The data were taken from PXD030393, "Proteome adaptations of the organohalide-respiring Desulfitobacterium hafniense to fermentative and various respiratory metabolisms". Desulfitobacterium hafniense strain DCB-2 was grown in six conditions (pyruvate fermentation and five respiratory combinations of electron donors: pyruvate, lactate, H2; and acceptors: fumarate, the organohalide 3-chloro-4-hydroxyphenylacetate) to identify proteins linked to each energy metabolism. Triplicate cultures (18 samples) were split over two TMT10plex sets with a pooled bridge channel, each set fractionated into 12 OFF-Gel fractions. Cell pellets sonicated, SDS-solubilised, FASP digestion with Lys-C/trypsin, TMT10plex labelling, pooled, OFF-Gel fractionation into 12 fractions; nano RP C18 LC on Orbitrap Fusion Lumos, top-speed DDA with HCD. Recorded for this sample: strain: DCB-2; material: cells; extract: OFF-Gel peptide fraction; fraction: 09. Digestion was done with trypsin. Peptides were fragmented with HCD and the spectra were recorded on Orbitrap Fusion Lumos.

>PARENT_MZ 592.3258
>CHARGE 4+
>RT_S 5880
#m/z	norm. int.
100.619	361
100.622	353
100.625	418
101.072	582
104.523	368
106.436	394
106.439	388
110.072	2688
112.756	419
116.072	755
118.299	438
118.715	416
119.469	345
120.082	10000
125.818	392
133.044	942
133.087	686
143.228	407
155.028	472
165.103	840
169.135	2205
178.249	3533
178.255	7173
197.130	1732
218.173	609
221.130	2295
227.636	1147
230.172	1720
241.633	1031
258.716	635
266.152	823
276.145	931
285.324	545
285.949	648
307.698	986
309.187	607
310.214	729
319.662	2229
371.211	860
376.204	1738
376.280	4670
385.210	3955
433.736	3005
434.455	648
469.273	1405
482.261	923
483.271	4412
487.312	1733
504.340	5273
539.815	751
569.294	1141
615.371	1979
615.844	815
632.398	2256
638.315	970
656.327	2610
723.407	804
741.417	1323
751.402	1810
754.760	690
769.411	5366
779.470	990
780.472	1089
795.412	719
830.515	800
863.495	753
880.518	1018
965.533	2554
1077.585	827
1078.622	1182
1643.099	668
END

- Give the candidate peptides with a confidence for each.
  #1 [TMT6plex]-DHSSLPVIC[Carbamidomethyl]TFTFQQK[TMT6plex] [0.99]

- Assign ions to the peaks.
  imm(Q) = 101.072, imm(H) = 110.072, imm(F) = 120.082, imm(C(cam)) = 133.044, internal-PV-CO = 169.135, internal-PV = 197.130, whole tag = 230.172, b2^2 = 241.633, b3-H2O^2 = 276.145, internal-LPV = 310.214, b4-H2O^2 = 319.662, b5-H2O^2 = 376.204, y1 = 376.280, b5^2 = 385.210, b6^2 = 433.736, b2 = 482.261, b7^2 = 483.271, y2-NH3 = 487.312, y2 = 504.340, b8^2 = 539.815, b3 = 569.294, y3-NH3 = 615.371, y3 = 632.398, b4-H2O = 638.315, b4 = 656.327, a5 = 741.417, b5-H2O = 751.402, b5 = 769.411, y4 = 779.470, y5-NH3 = 863.495, y5 = 880.518, b7 = 965.533, b8 = 1078.622

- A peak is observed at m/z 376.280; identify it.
  m/z 376.280: y1, the last residue (K), charge 1+.